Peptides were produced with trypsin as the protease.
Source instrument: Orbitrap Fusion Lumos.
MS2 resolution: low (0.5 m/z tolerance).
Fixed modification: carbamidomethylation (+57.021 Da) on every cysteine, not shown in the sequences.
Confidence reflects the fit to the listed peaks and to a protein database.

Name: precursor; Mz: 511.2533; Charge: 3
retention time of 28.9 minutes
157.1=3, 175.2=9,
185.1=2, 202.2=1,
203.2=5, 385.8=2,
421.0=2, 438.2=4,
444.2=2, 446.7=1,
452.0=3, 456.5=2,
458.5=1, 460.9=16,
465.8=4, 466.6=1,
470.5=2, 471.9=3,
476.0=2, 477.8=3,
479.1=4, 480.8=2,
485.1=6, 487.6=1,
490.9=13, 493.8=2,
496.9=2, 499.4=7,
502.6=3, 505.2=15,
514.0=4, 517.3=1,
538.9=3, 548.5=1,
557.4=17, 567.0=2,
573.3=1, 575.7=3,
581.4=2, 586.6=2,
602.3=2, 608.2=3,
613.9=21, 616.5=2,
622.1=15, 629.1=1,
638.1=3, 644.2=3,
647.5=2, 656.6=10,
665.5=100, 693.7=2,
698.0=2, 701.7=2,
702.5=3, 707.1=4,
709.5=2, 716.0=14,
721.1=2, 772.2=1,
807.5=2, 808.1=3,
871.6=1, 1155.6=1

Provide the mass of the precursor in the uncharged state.
It is 1530.738 Da, since (m/z − 1.00728) × 3 gives that value.

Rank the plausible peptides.
TTSESSVHSVGRER (near certain, 99%)

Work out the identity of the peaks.
| m/z | ion |
|---|---|
| 175.2 | y1 +R |
| 616.5 | y5 |
| 421.0 | y7^2+ +HS |
| 470.5 | y8^2+ +V |
| 514.0 | y9^2+ +S |
| 557.4 | y10^2+ +S |
| 622.1 | y11^2+ +E |
| 665.5 | y12^2+ +S |
| 716.0 | y13^2+ +T |
| 203.2 | b2 +TT |
| 157.1 | y1-H2O |
| 185.1 | b2-H2O |
| 656.6 | y12-H2O^2+ or y12-NH3^2+ |